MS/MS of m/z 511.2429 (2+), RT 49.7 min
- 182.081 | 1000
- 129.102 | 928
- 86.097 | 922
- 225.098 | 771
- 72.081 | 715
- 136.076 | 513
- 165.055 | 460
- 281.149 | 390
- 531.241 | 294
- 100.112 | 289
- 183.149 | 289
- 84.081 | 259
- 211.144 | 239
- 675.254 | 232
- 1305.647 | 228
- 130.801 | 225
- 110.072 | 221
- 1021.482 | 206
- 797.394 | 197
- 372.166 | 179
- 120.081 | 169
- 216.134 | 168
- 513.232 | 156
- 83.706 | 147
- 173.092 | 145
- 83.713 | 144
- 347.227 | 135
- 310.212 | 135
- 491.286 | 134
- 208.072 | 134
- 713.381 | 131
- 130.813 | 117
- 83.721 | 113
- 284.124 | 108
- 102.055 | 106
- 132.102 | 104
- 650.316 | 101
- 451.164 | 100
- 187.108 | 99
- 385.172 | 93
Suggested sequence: SHFGMDSKL
Est. probability: 99%
Alternative assignments: n/a
Elemental formula: C44H68N12O14S | Intensity explained: 32% | Backbone bonds with an ion: 4 of 8 | Precursor neutral mass: 1020.471 Da | Order taken from the database: S1-H2, G4-D6, S7-K8
Peak assignments: 132.102 is y(1)+ | 347.227 is y(3)+ | 650.316 is y(6)+ | 797.394 is y(7)+ | 225.098 is b(2)+ | 372.166 is b(3)+ | 675.254 is b(6)+ | 1021.482 is precursor+ | 451.164 is int. FGMD | 84.081 is Imm-K-NH3 | 86.097 is Imm-L/I | 110.072 is Imm-H | 120.081 is Imm-F

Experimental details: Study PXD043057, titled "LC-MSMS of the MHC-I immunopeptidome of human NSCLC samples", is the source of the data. Source organism: Homo sapiens. Sample conditions: material: lung tumor tissue; clinical group: non-small cell lung carcinoma; extract: MHC class I immunoprecipitation (W6/32), eluted peptides. The peptides were not produced by a protease digestion step. Instrument for these spectra: orbitrap.